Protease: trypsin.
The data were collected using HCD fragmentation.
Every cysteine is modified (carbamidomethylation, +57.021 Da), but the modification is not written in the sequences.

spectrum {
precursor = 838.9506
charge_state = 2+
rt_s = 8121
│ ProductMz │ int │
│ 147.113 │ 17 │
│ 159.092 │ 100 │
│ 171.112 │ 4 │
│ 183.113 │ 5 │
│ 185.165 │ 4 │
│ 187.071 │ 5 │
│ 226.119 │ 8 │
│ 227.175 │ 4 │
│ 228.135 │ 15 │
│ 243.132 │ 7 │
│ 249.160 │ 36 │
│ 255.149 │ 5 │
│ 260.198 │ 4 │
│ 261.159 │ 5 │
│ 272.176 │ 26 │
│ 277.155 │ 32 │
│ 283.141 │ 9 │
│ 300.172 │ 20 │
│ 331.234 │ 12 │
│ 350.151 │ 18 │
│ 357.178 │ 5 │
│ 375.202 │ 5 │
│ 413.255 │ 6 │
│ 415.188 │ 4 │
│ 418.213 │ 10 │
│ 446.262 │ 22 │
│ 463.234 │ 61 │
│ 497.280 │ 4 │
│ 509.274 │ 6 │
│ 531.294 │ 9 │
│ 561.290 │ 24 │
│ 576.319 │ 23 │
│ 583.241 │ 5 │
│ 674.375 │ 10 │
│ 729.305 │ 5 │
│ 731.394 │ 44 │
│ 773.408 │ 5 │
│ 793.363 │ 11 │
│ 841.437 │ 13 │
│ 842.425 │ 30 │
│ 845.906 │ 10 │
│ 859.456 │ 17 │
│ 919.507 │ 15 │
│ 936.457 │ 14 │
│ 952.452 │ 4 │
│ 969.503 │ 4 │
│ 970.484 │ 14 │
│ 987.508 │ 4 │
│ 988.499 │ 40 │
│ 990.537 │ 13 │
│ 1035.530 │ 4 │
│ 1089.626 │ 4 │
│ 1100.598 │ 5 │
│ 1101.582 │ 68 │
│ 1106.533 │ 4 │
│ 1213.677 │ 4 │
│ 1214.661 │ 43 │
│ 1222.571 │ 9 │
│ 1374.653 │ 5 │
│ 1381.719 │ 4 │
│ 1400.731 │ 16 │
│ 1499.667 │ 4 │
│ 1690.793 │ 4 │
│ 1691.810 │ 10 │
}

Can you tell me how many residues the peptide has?
A total of 14 residues.

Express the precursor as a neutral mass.
It is 1675.887 Da, since (m/z − 1.00728) × 2 gives that value.

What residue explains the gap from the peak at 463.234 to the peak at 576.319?
The spacing comes out at 113.085. That corresponds to leucine or isoleucine (L/I), residue mass 113.084.

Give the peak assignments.
* 147.113 = y1
* 260.198 = y2
* 331.234 = y3
* 446.262 = y4
* 561.290 = y5
* 674.375 = y6
* 731.394 = y7
* 859.456 = y8
* 988.499 = y9
* 1101.582 = y10
* 1214.661 = y11
* 277.155 = b2
* 463.234 = b3
* 576.319 = b4
* 841.437 = y8-H2O
* 842.425 = y8-NH3
* 970.484 = y9-H2O
* 773.408 = y13-H2O++
* 249.160 = a2
* 171.112 = GL internal
* 187.071 = DA internal
* 227.175 = LL internal
* 272.176 = WL-CO internal
* 300.172 = WL internal
* 350.151 = YW internal
* 413.255 = WLL internal
* 159.092 = Imm-W

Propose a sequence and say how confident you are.
LYWLLEQGLN[Deamidated]DAIK
Est. probability: 99%